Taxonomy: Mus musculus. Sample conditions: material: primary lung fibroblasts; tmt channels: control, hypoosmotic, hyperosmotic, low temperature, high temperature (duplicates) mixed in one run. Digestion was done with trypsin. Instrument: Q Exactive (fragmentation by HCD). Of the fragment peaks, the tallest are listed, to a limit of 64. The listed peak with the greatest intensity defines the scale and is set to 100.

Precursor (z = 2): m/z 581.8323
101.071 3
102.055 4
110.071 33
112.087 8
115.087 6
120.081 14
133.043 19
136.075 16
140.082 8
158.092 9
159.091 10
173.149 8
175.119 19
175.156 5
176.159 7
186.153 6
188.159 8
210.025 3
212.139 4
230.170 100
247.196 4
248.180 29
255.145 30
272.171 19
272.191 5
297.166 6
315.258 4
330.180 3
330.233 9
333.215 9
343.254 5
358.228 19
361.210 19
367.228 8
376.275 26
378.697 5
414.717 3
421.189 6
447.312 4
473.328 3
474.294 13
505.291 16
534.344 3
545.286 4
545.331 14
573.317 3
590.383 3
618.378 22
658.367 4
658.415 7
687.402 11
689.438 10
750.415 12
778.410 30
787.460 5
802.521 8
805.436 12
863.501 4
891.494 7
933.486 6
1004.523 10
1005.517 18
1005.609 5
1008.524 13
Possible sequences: {"[TMT6plex]-QFLC[Carbamidomethyl]IPR": "very strong"}
Modifications: a TMT 6/10/11-plex tag on the N-terminus and carbamidomethylation on C4 | Calculated monoisotopic mass: 1161.6531 Da | Precursor error: -2.7 ppm | Cleavages seen: 6 of 6 | Protein: Large subunit GTPase 1 homolog (Lsg1, Q3UM18) | Position in protein: 109-115 | Species: Mus musculus | Order not fixed by the main ion series: none
Explained peaks:
230.170: intact tag
255.145: y2-NH3
778.410: b4
618.378: b3
175.119: y1
133.043: C(cam) immonium
272.171: y2
358.228: b1
505.291: b2
120.081: F immonium
805.436: y6
750.415: a4
330.233: a1
158.092: y1-NH3
112.087: R-NH3 immonium
891.494: b5
421.189: FLC[Carbamidomethyl] internal
658.367: y5
863.501: a5
545.286: y4
101.071: Q immonium
590.383: a3
573.317: prec-NH3^2